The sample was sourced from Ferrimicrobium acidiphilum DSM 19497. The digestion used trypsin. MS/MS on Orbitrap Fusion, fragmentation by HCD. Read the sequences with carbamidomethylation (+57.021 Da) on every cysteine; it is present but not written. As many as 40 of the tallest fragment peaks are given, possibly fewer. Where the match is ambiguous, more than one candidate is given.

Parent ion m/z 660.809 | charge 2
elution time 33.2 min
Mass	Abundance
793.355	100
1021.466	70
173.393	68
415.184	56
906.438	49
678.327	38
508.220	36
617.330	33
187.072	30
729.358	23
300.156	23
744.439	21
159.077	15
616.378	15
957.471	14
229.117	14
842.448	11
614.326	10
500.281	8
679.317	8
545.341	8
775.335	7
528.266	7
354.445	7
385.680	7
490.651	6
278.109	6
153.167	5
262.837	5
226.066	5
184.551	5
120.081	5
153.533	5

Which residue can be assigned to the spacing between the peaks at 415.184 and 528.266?
Measured gap 113.082 versus residue mass 113.084: a match to leucine or isoleucine (L/I).

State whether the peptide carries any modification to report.
Yes. What should be reported: oxidation on M11.

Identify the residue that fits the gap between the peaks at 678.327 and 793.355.
The step is 115.028; aspartate (D) has residue mass 115.027 and matches it.

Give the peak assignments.
508.220 [y4], 678.327 [y6], 793.355 [y7], 906.438 [y8], 1021.466 [y9], 187.072 [b2], 300.156 [b3], 415.184 [b4], 528.266 [b5], 614.326 [y6-CH4SO], 729.358 [y7-CH4SO], 957.471 [y9-CH4SO], 159.077 [a2], 229.117 [int LD]

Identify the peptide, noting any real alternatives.
DALDIDGLGEM[Oxidation]R [firm]